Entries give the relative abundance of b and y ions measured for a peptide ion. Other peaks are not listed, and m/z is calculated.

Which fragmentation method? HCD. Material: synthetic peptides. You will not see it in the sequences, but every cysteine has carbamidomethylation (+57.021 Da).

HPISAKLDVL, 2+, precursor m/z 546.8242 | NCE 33
m=132.102;h=1801 (y1)
m=231.170;h=2300 (y2)
m=235.119;h=10000 (b2)
m=317.687;h=400 (b6++)
m=348.203;h=900 (b3)
m=374.229;h=1200 (b7++)
m=431.743;h=7100 (b8++)
m=435.235;h=400 (b4)
m=459.281;h=200 (y4)
m=478.295;h=3999 (y9++)
m=481.277;h=3799 (b9++)
m=506.272;h=1700 (b5)
m=587.376;h=1600 (y5)
m=634.367;h=1801 (b6)
m=658.413;h=700 (y6)
m=745.445;h=4900 (y7)
m=747.451;h=1200 (b7)
m=858.529;h=2300 (y8)
m=862.478;h=1600 (b8)
m=955.582;h=3899 (y9)
m=961.547;h=400 (b9)

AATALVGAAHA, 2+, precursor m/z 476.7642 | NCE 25
m=143.081;h=1500 (b2)
m=227.114;h=1200 (y2)
m=244.129;h=2200 (b3)
m=298.151;h=900 (y3)
m=315.166;h=2300 (b4)
m=319.685;h=800 (y7++)
m=355.203;h=300 (y8++)
m=369.188;h=800 (y4)
m=405.727;h=1600 (y9++)
m=426.210;h=10000 (y5)
m=428.250;h=2800 (b5)
m=432.240;h=800 (b10++)
m=525.278;h=9702 (y6)
m=527.319;h=1200 (b6)
m=584.340;h=400 (b7)
m=638.362;h=7300 (y7)
m=709.399;h=3301 (y8)
m=726.414;h=1100 (b9)
m=810.447;h=3101 (y9)

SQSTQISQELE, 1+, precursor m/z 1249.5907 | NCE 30
m=148.060;h=1100 (y1)
m=216.098;h=10000 (b2)
m=303.130;h=3999 (b3)
m=404.178;h=2400 (b4)
m=532.236;h=7900 (b5)
m=645.320;h=7100 (b6)
m=989.453;h=3701 (b9)

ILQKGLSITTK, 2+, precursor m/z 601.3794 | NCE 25
m=147.113;h=1600 (y1)
m=227.175;h=3301 (b2)
m=248.160;h=1600 (y2)
m=349.208;h=1600 (y3)
m=355.234;h=3501 (b3)
m=424.266;h=500 (y8++)
m=462.292;h=400 (y4)
m=483.329;h=700 (b4)
m=488.295;h=7202 (y9++)
m=540.350;h=500 (b5)
m=544.837;h=7202 (y10++)
m=549.324;h=1801 (y5)
m=653.434;h=700 (b6)
m=662.408;h=1000 (y6)
m=719.430;h=10000 (y7)
m=847.525;h=6201 (y8)
m=853.551;h=700 (b8)
m=954.598;h=700 (b9)
m=975.583;h=4500 (y9)
m=1055.646;h=600 (b10)
m=1088.667;h=500 (y10)

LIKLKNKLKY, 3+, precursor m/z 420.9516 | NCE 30
m=182.081;h=1400 (y1)
m=227.175;h=900 (b2)
m=310.176;h=1400 (y2)
m=333.203;h=300 (y5++)
m=355.270;h=500 (b3)
m=397.250;h=400 (y6++)
m=419.797;h=300 (b7++)
m=423.260;h=1700 (y3)
m=453.792;h=1100 (y7++)
m=468.354;h=200 (b4)
m=476.339;h=100 (b8++)
m=517.840;h=10000 (y8++)
m=540.387;h=300 (b9++)
m=551.355;h=500 (y4)
m=574.382;h=5200 (y9++)
m=665.398;h=800 (y5)
m=793.493;h=1100 (y6)
m=838.587;h=500 (b7)
m=906.577;h=1400 (y7)

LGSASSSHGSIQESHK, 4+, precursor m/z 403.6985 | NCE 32
m=147.113;h=2400 (y1)
m=171.113;h=3601 (b2)
m=258.145;h=600 (b3)
m=284.172;h=3601 (y2)
m=314.656;h=400 (y5++)
m=371.204;h=4099 (y3)
m=436.199;h=300 (b10++)
m=500.246;h=3000 (y4)
m=503.246;h=1600 (b6)
m=511.754;h=5601 (y9++)
m=555.270;h=2800 (y10++)
m=590.278;h=1000 (b7)
m=598.786;h=3101 (y11++)
m=628.305;h=2900 (y5)
m=642.302;h=10000 (y12++)
m=677.821;h=5298 (y13++)
m=721.337;h=800 (y14++)
m=727.337;h=300 (b8)
m=741.389;h=900 (y6)
m=784.358;h=600 (b9)
m=828.421;h=1801 (y7)
m=871.390;h=500 (b10)
m=885.442;h=7002 (y8)
m=1022.501;h=900 (y9)
m=1109.533;h=400 (y10)

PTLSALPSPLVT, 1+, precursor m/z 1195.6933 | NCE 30
m=199.108;h=1200 (b2)
m=219.134;h=700 (y2)
m=312.192;h=1600 (b3)
m=399.224;h=2000 (b4)
m=429.271;h=8701 (y4)
m=470.261;h=6899 (b5)
m=516.303;h=500 (y5)
m=583.345;h=5898 (b6)
m=613.356;h=10000 (y6)
m=680.398;h=1000 (b7)
m=726.440;h=2000 (y7)
m=767.430;h=1801 (b8)
m=864.483;h=300 (b9)
m=977.567;h=1000 (b10)
m=1076.635;h=1100 (b11)